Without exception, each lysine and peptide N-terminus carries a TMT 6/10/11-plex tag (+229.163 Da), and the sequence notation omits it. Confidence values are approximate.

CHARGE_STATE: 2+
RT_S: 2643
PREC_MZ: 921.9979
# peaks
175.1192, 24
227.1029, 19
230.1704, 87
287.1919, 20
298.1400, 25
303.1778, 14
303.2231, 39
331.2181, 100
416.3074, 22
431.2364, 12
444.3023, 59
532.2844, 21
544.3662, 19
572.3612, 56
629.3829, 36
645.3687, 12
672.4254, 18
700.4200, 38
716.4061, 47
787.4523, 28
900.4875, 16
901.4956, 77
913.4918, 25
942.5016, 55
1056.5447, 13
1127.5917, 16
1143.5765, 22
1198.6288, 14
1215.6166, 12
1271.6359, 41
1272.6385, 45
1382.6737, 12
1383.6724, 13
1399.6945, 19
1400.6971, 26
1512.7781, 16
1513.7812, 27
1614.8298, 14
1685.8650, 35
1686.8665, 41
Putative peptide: TLQGASNPEALTQAGR
Confidence: confident
PTMs: only the fixed ones
Chemical formula: C74[13C]4H132N23[15N]O27
Explained intensity: 89%
Backbone bonds with an ion: 13 of 15
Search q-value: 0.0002
Order not shown by the fragments: P8-E9, A14-G15
What each peak is: 175.1192 is y1+, 303.1778 is y3+, 431.2364 is y4+, 532.2844 is y5+, 645.3687 is y6+, 716.4061 is y7+, 942.5016 is y9+, 1056.5447 is y10+, 1143.5765 is y11+, 1271.6359 is y13+, 1399.6945 is y14+, 1512.7781 is y15+, 331.2181 is b1+, 444.3023 is b2+, 572.3612 is b3+, 629.3829 is b4+, 700.4200 is b5+, 787.4523 is b6+, 901.4956 is b7+, 1127.5917 is b9+, 1198.6288 is b10+, 1382.6737 is y14-NH3+, 303.2231 is a1+, 416.3074 is a2+, 544.3662 is a3+, 672.4254 is a5+, 913.4918 is prec-NH3++, 227.1029 is internal-PE, 298.1400 is internal-PEA, 230.1704 is cleaved tag, 1272.6385 is y13+ iso1, 1383.6724 is y14-NH3+ iso1, 1400.6971 is y14+ iso1, 1513.7812 is y15+ iso1

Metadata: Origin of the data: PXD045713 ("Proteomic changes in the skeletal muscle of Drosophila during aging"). The biological source of the sample is Drosophila melanogaster. Recorded for this sample: run type: fraction series; strain: w1118; material: thorax (skeletal muscle), male; mixed conditions: age 1 week and 8 weeks; fraction: 15. Proteins were subjected to digestion with trypsin. Instrument: Orbitrap Fusion (fragmentation by HCD).